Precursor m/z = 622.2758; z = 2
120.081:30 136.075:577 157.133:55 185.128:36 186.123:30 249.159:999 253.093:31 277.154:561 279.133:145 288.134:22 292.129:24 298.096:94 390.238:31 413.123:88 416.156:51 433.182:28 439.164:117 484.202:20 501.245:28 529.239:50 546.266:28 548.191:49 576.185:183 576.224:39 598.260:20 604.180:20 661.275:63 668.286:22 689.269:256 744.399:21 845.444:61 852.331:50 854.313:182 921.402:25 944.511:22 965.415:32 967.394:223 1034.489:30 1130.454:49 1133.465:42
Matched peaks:
279.133 y2
439.164 y3
576.224 y4
854.313 y6
967.394 y7
484.202 y7++
1130.454 y8
277.154 b2
390.238 b3
965.415 b7
249.159 a2
253.093 int DH
298.096 int HC(+57.02)
413.123 int DHC(+57.02)
416.156 int YDH
529.239 int IYDH
576.185 int YDHC(+57.02)
136.075 imm Y
Interpretation: LYIYDHC(+57.02)PY, 0.99
Modifications: carbamidomethylation on C7
Chemical formula: C59H78N12O16S
Precursor mass error: -0.7 ppm
Bond coverage: 6 of 8
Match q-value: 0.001
Protein: Glutaredoxin 2 (grxB, P0AC61)
Taxon: Escherichia coli
Measured neutral mass: 1242.537 Da
Peptide ends: one end was not made by the enzyme
Order not shown by the fragments: Y4-D5, P8-Y9

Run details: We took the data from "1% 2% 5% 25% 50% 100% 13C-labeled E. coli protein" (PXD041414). Biological source: Escherichia coli. Sample conditions: material: cells; medium: M9 minimal medium with glucose; extract: TCA-acetone protein extract, FASP tryptic digest; treatment: 13C-glucose labelling; dose: 5% 13C atom abundance. Protease: trypsin. Peptides were fragmented with HCD and the spectra were recorded on Orbitrap Fusion.